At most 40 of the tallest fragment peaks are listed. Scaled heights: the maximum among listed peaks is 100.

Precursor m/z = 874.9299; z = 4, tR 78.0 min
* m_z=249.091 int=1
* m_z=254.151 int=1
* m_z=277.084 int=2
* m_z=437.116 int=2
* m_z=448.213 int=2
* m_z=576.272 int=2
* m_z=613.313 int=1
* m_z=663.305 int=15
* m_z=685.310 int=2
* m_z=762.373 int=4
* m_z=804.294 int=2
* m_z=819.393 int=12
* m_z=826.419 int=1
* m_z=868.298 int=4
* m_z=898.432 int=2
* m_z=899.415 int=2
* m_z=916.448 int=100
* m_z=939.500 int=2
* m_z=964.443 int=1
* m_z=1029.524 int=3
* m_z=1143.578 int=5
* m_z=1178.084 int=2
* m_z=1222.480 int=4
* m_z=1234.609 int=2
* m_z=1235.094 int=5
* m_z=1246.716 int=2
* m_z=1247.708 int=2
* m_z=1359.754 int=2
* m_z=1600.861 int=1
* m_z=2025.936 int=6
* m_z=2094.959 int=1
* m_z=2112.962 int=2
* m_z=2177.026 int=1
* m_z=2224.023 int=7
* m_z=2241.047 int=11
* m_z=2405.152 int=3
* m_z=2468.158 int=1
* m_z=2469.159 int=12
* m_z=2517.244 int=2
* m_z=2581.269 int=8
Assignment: M[Oxidation]EC[Carbamidomethyl]GPNYPKEPPIIHFVSQINLPGVSQTDGR
Assignment confidence: almost certain
PTMs: oxidation on M1 and carbamidomethylation on C3
Elemental formula: C153H238N42O48S2
Precursor error: -0.3 ppm
Explained intensity: 84%
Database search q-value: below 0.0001
Species: Sordaria macrospora
Measured neutral mass: 3495.690 Da
Peak annotations: 916.448 -> y9, 663.305 -> y6, 819.393 -> y8, 2241.047 -> b19, 2581.269 -> b22, 2224.023 -> b19-NH3, 2025.936 -> b17, 1143.578 -> y11, 762.373 -> y7, 868.298 -> b7, 1222.480 -> b10, 1029.524 -> y10, 448.213 -> y4, 899.415 -> y9-NH3, 1234.609 -> b21++, 898.432 -> y9-H2O, 277.084 -> b2, 2112.962 -> b18, 804.294 -> b7-CH4SO, 576.272 -> y5, 2517.244 -> b22-CH4SO, 437.116 -> b3, 2468.158 -> b21, 254.151 -> int. PGV, 249.091 -> a2, 2094.959 -> b18-H2O

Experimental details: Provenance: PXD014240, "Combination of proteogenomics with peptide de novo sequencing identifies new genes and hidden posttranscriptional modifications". In terms of species, the sample is from Sordaria macrospora. Sample conditions: strain: R19027 (wild type); genotype: wild type; genome: PRJNA391581; material: mycelium; time: 7 days; medium: BMM liquid medium; method: trypsin digestion, pH 8. The peptides come from proteins digested with trypsin.